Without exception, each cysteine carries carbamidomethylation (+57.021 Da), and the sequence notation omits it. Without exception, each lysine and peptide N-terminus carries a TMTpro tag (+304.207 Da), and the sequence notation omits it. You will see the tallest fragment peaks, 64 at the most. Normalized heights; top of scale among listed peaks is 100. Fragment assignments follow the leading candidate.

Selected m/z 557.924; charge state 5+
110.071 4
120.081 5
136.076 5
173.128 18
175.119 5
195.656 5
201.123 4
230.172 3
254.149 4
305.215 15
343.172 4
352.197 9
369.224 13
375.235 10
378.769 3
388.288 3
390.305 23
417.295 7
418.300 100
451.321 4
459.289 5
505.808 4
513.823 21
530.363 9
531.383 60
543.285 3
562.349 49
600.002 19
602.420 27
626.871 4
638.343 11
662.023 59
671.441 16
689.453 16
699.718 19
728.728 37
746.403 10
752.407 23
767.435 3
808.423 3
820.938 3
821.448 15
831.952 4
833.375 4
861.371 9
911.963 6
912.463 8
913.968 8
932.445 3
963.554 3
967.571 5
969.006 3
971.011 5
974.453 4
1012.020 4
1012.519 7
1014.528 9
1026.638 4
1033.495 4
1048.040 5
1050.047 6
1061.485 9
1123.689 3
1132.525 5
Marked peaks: 175.12 = y1, 369.22 = y3, 1026.64 = y6, 513.82 = y6^2, 1123.69 = y7, 562.35 = y7^2, 375.24 = y7^3, 626.87 = y8^2, 821.45 = y11^2, 600.00 = y12^3, 638.34 = y13^3, 662.02 = y14^3, 699.72 = y15^3, 728.73 = y16^3, 752.41 = y17^3, 418.30 = b1, 531.38 = b2, 602.42 = b3, 689.45 = b4, 767.44 = b11^2, 831.95 = b12^2, 352.20 = y3-NH3, 671.44 = b4-H2O, 390.31 = a1, 173.13 = SL-CO internal, 201.12 = SL internal, 343.17 = ADR internal, 530.36 = KP internal, 136.08 = Y immonium, 305.22 = whole tag
Proposed peptide: IIASLADRPYEEPPQKPPR
Certainty: 99%
Modified residues: only the fixed ones
Elemental formula: C114[13C]14H207N29[15N]4O35
Calculated mass: 2784.5783 Da
Share of listed intensity explained: 78%
Protein's organism: Homo sapiens
Measured neutral mass: 2784.584 Da

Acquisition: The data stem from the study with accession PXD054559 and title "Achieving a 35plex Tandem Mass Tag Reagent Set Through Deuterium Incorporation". The sample comes from Homo sapiens. The sample was digested using trypsin. Fragmentation method: HCD.